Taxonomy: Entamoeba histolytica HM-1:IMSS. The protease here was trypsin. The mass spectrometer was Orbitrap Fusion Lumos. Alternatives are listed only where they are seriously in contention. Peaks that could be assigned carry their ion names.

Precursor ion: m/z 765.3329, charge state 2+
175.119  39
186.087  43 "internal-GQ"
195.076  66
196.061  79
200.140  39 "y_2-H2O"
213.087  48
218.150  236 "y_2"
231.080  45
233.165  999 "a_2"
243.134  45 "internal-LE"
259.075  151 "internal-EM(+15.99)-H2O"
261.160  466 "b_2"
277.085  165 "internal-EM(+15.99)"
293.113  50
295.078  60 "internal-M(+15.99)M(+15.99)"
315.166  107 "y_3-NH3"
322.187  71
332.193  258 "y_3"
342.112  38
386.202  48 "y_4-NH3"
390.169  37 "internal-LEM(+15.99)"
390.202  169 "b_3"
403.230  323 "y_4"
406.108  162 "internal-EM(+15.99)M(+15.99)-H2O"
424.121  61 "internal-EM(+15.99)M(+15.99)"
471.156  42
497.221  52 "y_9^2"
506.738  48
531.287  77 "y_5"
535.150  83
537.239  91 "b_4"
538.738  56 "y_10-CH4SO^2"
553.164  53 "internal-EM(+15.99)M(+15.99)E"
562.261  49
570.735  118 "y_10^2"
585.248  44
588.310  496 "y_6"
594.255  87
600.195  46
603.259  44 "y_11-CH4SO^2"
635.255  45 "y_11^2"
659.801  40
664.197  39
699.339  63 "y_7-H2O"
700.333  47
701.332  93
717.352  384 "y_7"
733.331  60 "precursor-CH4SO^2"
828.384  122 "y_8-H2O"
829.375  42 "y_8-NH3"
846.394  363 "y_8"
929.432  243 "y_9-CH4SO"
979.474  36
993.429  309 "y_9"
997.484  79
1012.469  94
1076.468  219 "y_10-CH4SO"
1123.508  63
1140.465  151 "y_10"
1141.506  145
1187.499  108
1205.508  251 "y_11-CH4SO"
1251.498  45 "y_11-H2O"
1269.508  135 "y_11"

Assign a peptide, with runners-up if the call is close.
FLEM(+15.99)M(+15.99)EEGQANAK
Posterior probability: 0.99
Lower-ranked matches: none

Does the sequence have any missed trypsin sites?
The peptide contains none.